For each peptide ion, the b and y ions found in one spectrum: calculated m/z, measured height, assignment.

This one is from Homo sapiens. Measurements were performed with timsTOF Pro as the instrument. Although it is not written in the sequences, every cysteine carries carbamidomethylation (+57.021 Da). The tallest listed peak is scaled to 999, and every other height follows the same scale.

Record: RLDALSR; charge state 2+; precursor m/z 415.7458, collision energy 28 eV
262.151	169	y2
375.235	141	y3
385.219	607	b3
446.272	956	y4
456.257	999	b4
561.299	386	y5
569.341	493	b5
656.373	521	b6
674.383	674	y6

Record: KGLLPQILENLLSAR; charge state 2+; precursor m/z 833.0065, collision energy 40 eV
299.208	437	b3
412.292	999	b4
446.272	843	y4
559.356	640	y5
673.399	812	y6
750.487	765	b7
915.526	749	y8
1253.721	546	y11
1332.825	765	b12
1479.889	765	y13

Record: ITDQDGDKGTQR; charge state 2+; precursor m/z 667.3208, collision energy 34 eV
303.178	210	y2
404.225	630	y3
461.247	999	y4
573.251	92	b5
589.342	722	y5
704.369	201	y6
761.390	386	y7
873.395	420	b8
876.417	302	y8
1004.476	537	y9
1119.503	663	y10
1159.523	327	b11